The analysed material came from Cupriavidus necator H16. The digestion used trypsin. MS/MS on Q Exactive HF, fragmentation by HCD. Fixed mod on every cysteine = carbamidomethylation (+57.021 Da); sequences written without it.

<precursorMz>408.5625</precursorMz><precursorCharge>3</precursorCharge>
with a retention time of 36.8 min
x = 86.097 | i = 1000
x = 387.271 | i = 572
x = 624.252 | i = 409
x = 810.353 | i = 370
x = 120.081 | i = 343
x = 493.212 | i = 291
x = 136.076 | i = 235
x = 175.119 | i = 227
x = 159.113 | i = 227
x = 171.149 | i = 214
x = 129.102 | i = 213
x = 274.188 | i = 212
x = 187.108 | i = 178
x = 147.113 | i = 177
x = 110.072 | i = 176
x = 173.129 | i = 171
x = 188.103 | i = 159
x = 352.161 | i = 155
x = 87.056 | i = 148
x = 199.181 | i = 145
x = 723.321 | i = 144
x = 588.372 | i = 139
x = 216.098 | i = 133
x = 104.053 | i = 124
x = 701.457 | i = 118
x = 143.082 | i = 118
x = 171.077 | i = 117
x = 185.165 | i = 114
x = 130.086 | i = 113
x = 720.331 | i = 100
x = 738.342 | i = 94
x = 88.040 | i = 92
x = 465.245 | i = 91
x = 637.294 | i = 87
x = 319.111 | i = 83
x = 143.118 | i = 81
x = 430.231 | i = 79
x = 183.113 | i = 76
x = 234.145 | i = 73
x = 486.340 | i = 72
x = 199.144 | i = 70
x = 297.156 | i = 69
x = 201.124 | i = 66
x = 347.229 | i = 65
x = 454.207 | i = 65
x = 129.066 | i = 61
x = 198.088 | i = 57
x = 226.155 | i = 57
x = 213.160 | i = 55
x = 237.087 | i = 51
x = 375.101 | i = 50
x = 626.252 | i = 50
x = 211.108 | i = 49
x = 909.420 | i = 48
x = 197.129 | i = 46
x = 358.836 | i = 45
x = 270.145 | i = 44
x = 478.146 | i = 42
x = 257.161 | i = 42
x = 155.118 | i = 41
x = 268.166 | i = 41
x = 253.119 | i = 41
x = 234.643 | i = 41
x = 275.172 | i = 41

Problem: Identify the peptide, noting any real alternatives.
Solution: DVHIGDTVIVR
Reliability: 0.99

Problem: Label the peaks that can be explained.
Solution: 86.097 = immonium L/I; 387.271 = y(3); 175.119 = y(1); 274.188 = y(2); 187.108 = a(2); 110.072 = immonium H; 352.161 = b(3); 720.331 = b(7)-H2O; 738.342 = b(7); 88.040 = a(1); 465.245 = b(4); 637.294 = b(6); 486.340 = y(4); 257.161 = y(2)-NH3

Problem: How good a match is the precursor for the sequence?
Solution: The error is -1.1 ppm, given a calculated m/z of 408.5629.

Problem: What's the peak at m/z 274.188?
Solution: At m/z 274.188: y(2), corresponding to the last 2 residues (VR), charge 1+.

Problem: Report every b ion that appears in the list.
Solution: b3, b4, b6 and b7.